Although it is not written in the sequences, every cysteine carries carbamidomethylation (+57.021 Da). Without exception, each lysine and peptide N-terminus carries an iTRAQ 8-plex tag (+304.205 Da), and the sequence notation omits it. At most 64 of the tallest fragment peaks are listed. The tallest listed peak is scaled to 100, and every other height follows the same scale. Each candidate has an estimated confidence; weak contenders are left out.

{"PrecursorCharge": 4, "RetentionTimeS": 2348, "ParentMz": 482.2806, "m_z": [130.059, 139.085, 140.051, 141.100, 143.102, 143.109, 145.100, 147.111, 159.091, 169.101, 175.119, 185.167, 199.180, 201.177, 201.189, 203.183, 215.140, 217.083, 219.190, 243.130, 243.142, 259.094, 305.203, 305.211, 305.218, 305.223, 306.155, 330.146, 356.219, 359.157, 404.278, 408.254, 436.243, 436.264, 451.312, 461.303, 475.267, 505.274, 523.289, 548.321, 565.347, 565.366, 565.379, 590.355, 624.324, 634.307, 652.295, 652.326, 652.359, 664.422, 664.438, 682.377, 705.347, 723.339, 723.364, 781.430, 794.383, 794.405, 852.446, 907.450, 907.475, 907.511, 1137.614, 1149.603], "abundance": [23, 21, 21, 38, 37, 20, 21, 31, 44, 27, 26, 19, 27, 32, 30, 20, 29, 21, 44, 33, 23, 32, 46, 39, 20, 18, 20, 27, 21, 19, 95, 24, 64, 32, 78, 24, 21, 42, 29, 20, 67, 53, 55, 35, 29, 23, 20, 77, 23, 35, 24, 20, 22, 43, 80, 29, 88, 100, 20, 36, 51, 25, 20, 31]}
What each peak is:
451.312 y1 +K
565.366 y2 +N
664.422 y3 +V
523.289 b2 +MS
652.326 b3 +E
723.364 b4 +A
794.405 b5 +A
907.475 b6 +I
1149.603 b8 +LE
505.274 b2-H2O
634.307 b3-H2O
705.347 b4-H2O
408.254 a1
624.324 a3
356.219 internal ILE
359.157 internal SEAA
305.211 whole tag
Suggested sequence: MSEAAILEIVNK - very high, 99%
Chemical formula: C71[13C]14H148N20[15N]2O25S; Calculated mass: 1925.1117 Da; Precursor error: -9.5 ppm; Share of listed intensity explained: 33%; Cleavages seen: 9 of 11; Measured neutral mass: 1925.093 Da; Stretches of unproven order: M1-S2, L7-E8

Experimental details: Taxonomy: Arachis hypogaea. Conditions of this sample: run type: fraction series; material: shell; extract: high-pH reversed-phase peptide fraction; itraq channels: mixed treatment conditions. Peptides were produced with trypsin as the protease. Instrument used: TripleTOF 5600.